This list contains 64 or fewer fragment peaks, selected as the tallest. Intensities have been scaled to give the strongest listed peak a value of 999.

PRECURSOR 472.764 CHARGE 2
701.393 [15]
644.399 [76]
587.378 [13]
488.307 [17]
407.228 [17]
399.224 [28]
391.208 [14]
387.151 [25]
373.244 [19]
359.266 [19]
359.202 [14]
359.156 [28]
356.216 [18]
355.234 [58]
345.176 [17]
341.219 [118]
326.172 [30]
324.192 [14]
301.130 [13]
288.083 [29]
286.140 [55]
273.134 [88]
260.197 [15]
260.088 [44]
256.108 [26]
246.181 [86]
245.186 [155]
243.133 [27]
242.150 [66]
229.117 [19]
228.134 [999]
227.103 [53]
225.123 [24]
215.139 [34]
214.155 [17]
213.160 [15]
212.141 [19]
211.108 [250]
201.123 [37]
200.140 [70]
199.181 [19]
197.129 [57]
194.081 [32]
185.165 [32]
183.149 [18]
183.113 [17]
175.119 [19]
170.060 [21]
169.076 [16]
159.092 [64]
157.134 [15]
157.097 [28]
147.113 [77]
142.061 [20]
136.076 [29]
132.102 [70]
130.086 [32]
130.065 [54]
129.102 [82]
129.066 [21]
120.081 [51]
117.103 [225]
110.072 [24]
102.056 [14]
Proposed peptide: NWGVEIVK
Confidence in the match: 0.90
Other possibilities: none found
Chemical formula: C44H69N11O12
Bond coverage: 6 of 7
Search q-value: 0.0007
Protein match: Rho GDP-dissociation inhibitor (RDI1, Q12434)
Protein positions: 194-201
Taxon: Saccharomyces cerevisiae
Observed mass: 943.513 Da
Specificity: one end was not made by the enzyme
Fragment matches:
- E immonium, 102.056
- y_1-H2O, 129.102
- y_1-NH3, 130.086
- y_1, 147.113
- W immonium, 159.092
- y_2, 246.181
- a_2, 273.134
- b_2, 301.130
- y_3, 359.266
- y_7-NH3++, 407.228
- y_4, 488.307
- y_5, 587.378
- y_6, 644.399

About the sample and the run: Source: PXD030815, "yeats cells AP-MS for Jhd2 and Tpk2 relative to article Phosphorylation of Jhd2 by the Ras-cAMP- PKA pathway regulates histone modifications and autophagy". organism=Saccharomyces cerevisiae. Sample details: material: affinity-purified protein complexes from cell lysate; medium: YPD rich medium; time: grown to OD600 1.0; extract: anti-FLAG or IgG bead affinity purification, on-bead trypsin digest. Proteins were subjected to digestion with trypsin. MS2 spectra: HCD, acquired on Q Exactive HF.